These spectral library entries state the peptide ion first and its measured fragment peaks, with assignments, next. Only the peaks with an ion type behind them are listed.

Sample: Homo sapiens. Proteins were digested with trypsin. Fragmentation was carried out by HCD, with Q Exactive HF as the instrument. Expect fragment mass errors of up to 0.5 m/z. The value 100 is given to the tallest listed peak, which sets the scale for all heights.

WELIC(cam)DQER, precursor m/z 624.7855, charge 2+
175.2 25 y1
288.2 27 a2
304.2 4 y2
316.1 58 b2
414.2 3 y3-H2O
429.2 14 b3
432.2 50 y3
530.2 4 y4-NH3
547.4 14 y4
690.3 10 y5-NH3
707.3 77 y5
708.1 7 y5 isotope
820.4 76 y6
821.4 11 y6 isotope
916.4 4 y7-NH3
933.5 100 y7
934.4 14 y7 isotope
1044.6 12 y8-H2O
1062.5 55 y8
1063.6 8 y8 isotope
Conf.: secure, 99%